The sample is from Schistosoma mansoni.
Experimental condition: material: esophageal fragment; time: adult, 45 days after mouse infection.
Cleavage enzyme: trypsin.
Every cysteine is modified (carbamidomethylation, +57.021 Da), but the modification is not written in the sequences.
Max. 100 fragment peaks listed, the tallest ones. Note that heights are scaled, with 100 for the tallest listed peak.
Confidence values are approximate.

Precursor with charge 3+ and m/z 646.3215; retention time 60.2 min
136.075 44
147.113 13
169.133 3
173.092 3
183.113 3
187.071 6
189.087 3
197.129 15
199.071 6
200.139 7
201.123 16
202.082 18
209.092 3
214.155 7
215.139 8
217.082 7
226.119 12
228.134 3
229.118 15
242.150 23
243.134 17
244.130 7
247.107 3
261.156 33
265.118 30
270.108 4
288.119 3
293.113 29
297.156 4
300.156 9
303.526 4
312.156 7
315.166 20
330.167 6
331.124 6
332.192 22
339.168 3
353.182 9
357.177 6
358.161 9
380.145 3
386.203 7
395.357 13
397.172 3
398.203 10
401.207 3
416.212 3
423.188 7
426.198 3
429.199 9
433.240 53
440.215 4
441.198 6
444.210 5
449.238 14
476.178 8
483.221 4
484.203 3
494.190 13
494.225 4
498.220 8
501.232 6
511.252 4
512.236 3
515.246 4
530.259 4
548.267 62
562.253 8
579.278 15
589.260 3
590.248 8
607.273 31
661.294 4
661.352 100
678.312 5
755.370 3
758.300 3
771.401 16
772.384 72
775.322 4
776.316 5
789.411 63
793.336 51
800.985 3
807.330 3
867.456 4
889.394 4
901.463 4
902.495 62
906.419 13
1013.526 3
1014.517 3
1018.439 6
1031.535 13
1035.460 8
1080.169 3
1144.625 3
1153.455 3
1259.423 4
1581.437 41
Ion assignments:
imm. Y: 136.075
y1: 147.113
TA internal: 173.092
AD internal: 187.071
ES-28 internal: 189.087
ES-18 internal: 199.071
NI-28 internal: 200.139
DL-28 internal: 201.123
SN internal: 202.082
IQ-28 internal: 214.155
LE-28 internal: 215.139
ES internal: 217.082
NI internal: 228.134
DL internal: 229.118
IQ internal: 242.150
LE internal: 243.134
y2-17: 244.130
y2: 261.156
a2: 265.118
DTA-18 internal: 270.108
DTA internal: 288.119
b2: 293.113
IAD internal: 300.156
LDT-18 internal: 312.156
y3-17: 315.166
LDT internal: 330.167
ESN internal: 331.124
y3: 332.192
QLD internal: 357.177
DLE internal: 358.161
b3: 380.145
y7-18^2: 386.203
y4-17: 416.212
ADLE internal: 429.199
y4: 433.240
ESNI internal: 444.210
b4-18: 476.178
b4: 494.190
y5-18: 530.259
y5: 548.267
a5: 579.278
b5-18: 589.260
b5-17: 590.248
b5: 607.273
y6: 661.352
b6: 678.312
y7-18: 771.401
y7-17: 772.384
b7-18: 775.322
b7-17: 776.316
y7: 789.411
b7: 793.336
b8-17: 889.394
y8: 902.495
b8: 906.419
y9-18: 1013.526
y9-17: 1014.517
b9-17: 1018.439
y9: 1031.535
b9: 1035.460
y10: 1144.625
Candidates, best first: {"YESNIADLEIQLDTANK": "99%"}
Modifications: none
Chemical formula: C83H133N21O32
Monoisotopic mass: 1935.9426 Da
Mass error: +0.1 ppm
Backbone bonds with an ion: 15 of 16
Neutral mass: 1935.943 Da
Order not shown by the fragments: Y1-E2